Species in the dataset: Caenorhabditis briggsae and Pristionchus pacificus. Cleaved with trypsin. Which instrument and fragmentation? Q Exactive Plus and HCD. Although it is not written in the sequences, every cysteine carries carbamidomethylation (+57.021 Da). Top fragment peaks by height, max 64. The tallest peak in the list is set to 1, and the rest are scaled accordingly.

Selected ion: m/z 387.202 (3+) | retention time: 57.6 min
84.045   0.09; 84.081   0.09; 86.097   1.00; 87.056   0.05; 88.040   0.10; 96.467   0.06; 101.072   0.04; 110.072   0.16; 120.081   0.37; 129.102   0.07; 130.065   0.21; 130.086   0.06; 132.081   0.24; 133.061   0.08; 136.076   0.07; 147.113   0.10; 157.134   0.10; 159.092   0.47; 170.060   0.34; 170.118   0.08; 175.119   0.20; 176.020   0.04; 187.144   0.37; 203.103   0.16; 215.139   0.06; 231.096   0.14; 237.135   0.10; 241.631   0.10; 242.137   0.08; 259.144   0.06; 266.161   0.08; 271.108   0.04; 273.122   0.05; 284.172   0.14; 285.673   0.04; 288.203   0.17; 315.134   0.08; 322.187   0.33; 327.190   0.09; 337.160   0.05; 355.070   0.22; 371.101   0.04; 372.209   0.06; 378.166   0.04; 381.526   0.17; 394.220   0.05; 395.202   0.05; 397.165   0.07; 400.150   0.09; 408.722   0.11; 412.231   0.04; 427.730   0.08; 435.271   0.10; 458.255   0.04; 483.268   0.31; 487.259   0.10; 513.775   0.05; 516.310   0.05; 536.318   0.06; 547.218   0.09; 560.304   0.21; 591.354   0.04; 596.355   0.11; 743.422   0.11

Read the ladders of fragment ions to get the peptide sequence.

The uncharged mass of the precursor at m/z 387.202 (3+) is 1158.584 Da.

y ions: C-terminus first, starting mass water plus a proton (19.018):
y1 147.113: +128.095 = K
y2 284.172: +137.059 = H
y3 412.231: +128.059 = Q
y4 483.268: +71.037 = A
y5 596.355: +113.087 = L/I
y6 743.422: +147.067 = F
Difference between MH+ and the last y ion: 416.17 = a gap (residues unknown)

So far the sequence reads {416.17}FLAQHK, with masses in place of the unread parts. L stands for leucine or isoleucine, which have the same mass.

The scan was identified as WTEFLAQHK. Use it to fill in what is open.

- WTE: calculated 416.170, observed 416.17
Its calculated mass is 1158.582 Da, and the precursor gives 1158.584.

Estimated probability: 99%
Peak annotations:
Imm-E-18: 84.045
Imm-K-17: 84.081
Imm-L/I: 86.097
Imm-Q: 101.072
Imm-H: 110.072
Imm-F: 120.081
y1-18: 129.102
y1-17: 130.086
y1: 147.113
Imm-W: 159.092
int TE-28: 203.103
int TE: 231.096
y4^2: 242.137
y2-18: 266.161
y2: 284.172
int AQH: 337.160
int TEF: 378.166
precursor-17^3: 381.526
y3-18: 394.220
y3-17: 395.202
y3: 412.231
y7-18^2: 427.730
y4: 483.268
y8^2: 487.259
y5: 596.355
y6: 743.422